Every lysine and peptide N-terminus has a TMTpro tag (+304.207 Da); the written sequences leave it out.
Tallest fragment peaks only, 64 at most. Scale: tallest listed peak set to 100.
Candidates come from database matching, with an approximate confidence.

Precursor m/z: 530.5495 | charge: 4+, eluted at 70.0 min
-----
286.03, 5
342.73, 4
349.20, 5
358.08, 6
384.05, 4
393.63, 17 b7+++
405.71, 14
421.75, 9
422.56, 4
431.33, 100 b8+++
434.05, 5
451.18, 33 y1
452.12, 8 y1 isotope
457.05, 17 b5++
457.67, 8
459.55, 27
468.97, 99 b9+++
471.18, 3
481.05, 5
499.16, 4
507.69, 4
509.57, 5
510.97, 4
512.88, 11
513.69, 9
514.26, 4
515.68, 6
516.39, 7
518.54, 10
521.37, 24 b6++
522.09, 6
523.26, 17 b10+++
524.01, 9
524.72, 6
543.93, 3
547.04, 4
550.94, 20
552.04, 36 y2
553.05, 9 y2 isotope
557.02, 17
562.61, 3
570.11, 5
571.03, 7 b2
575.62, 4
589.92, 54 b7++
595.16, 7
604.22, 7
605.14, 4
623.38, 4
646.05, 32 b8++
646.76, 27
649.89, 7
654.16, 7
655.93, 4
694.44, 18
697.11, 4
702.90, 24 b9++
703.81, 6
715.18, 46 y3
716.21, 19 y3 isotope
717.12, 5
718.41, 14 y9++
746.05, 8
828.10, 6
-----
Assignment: EHINDQHIIYTK - almost certain, 99%
PTMs: only the fixed ones; Molecular formula: C83[13C]14H153N21[15N]4O27; Error: -1.4 ppm; Matched intensity: 61%; Observed mass: 2118.169 Da; Specificity: one end was not made by the enzyme; Residues whose order the peaks leave open: E1-H2, N4-D5

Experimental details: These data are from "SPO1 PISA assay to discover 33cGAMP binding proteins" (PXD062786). Sample from Bacillus phage SPO1. Protein digestion was performed with trypsin. Peptides were fragmented with CID and the spectra were recorded on Orbitrap Eclipse. The fragment scans are low resolution (about ±0.5 m/z).